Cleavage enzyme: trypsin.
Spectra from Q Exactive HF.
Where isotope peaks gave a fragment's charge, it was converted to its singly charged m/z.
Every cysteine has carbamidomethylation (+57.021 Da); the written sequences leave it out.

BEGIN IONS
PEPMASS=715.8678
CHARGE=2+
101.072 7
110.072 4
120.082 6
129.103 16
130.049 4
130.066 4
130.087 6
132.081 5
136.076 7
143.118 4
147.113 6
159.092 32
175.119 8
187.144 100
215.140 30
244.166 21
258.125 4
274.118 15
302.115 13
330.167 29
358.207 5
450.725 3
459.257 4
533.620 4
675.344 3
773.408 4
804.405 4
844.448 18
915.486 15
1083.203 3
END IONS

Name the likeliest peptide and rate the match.
* TLDWAANTVTNPK (confident)

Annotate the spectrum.
147.113 y1, 244.166 y2, 358.207 y3, 459.257 y4, 773.408 y7, 844.448 y8, 915.486 y9, 215.140 b2, 330.167 b3, 129.103 y1-H2O, 130.087 y1-NH3, 187.144 a2, 258.125 WA internal, 274.118 DW-CO internal, 302.115 DW internal, 159.092 imm W

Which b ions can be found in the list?
b2 and b3.

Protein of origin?
Uncharacterized protein (SMACR_00877, A0A8S8ZJP6), residues 179 to 191 (other genes whose proteins hold it: 1).